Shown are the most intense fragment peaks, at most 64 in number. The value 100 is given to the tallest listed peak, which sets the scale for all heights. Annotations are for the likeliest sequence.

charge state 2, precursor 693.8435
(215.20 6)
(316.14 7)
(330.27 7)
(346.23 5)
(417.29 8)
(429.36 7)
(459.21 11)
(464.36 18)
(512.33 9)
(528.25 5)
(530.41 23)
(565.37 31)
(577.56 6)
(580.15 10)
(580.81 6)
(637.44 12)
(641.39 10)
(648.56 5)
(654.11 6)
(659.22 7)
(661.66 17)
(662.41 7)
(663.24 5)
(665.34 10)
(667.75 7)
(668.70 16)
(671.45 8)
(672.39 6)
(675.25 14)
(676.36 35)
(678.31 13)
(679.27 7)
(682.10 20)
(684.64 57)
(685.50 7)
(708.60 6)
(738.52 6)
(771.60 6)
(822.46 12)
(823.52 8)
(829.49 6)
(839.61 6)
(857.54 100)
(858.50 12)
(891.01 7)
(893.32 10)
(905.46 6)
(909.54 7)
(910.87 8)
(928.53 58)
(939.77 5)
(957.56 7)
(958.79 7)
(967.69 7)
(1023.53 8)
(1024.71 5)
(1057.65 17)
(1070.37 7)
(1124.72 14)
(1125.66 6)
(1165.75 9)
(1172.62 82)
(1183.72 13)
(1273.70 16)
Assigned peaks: -
Proposed sequence: no confident match
Observed mass: 1385.672 Da

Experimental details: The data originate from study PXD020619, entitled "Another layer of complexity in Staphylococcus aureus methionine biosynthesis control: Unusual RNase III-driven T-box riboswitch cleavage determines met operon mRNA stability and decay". This one is from Staphylococcus aureus subsp. aureus str. Newman. Sample details: strain: Newman; material: cells; medium: chemically defined medium without methionine; treatment: methionine addition after methionine deprivation; dose: 10 mM methionine; time: 60 min after methionine addition; method: Orbitrap Elite, label-free. The peptides come from proteins digested with trypsin. Fragmentation: CID. MS2 resolution: low (0.5 m/z tolerance).